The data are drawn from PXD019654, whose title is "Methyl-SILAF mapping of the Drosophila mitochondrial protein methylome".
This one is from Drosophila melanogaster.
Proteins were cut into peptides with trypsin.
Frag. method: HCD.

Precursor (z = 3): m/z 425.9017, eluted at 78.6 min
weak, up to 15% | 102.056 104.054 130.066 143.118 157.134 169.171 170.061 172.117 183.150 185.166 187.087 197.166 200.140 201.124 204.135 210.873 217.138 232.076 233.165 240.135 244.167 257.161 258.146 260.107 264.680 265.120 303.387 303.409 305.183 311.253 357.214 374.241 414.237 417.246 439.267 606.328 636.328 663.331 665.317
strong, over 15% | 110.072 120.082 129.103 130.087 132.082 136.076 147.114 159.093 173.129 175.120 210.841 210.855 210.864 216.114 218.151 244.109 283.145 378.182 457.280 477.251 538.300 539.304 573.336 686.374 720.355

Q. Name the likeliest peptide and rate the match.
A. AKTVGVGWVC[Carbamidomethyl]AK, almost certain

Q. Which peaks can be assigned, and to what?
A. y1-H2O = 129.103; y1-NH3 = 130.087; y1 = 147.114; imm. W = 159.093; b2 = 200.140; y2-NH3 = 201.124; y2 = 218.151; internal TVG-H2O = 240.135; internal TVG = 258.146; internal TVGV = 357.214; y3 = 378.182; b5-H2O = 439.267; b5 = 457.280; y4 = 477.251; y5 = 663.331; y6 = 720.355

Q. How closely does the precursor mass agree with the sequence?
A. The error is +2.1 ppm relative to the theoretical m/z of 425.9008.

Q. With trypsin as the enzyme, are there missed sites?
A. Uncut after K2; total 1.

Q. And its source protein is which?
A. FI03684p (CG10512-RA, B5RIN9), residues 249 to 260; the same sequence is also encoded elsewhere (other genes: 2).

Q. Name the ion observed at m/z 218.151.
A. You are looking at y2 at m/z 218.151, which corresponds to the last 2 residues (AK), charge 1+.